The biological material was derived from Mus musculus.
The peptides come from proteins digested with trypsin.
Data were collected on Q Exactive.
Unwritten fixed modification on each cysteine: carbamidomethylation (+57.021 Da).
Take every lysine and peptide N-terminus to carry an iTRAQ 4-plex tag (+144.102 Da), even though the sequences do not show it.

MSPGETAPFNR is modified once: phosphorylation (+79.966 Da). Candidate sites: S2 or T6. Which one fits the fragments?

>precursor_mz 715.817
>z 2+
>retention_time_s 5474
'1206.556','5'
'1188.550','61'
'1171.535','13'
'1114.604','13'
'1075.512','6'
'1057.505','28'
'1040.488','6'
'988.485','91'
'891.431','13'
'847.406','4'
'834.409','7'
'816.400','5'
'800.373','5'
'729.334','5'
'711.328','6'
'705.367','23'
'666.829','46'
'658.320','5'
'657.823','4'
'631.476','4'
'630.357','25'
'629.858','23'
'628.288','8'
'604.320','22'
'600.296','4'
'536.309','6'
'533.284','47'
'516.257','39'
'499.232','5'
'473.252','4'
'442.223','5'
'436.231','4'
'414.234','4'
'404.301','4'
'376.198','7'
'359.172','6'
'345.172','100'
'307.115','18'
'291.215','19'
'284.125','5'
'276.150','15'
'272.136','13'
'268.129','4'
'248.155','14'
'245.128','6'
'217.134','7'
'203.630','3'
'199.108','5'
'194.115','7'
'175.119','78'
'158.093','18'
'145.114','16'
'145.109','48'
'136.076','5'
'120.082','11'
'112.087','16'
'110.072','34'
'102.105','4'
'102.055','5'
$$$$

S2 carries the modification: MS[+79.9663]PGETAPFNR. The fragment evidence, y6 at 705.367, y8 at 891.431 and y9 at 988.485, agrees with S2 but not with T6.

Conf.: confident, 99%
Labelled peaks:
345.172	b2-H3PO4
988.485	y9
175.119	y1
145.109	cleaved tag
533.284	y4
666.829	precursor-H3PO4++
516.257	y4-NH3
1057.505	y10-H3PO4
705.367	y6
604.320	y5
158.093	y1-NH3
112.087	R-NH3 immonium
276.150	b1
248.155	a1
891.431	y8
272.136	y2-NH3
120.082	F immonium
628.288	b5-H3PO4
217.134	int. PF-CO
834.409	y7
359.172	int. PFN
245.128	int. PF
102.055	E immonium
284.125	int. PGE
800.373	b7-H3PO4
816.400	y7-H2O
729.334	b6-H3PO4
442.223	b3-H3PO4
436.231	y3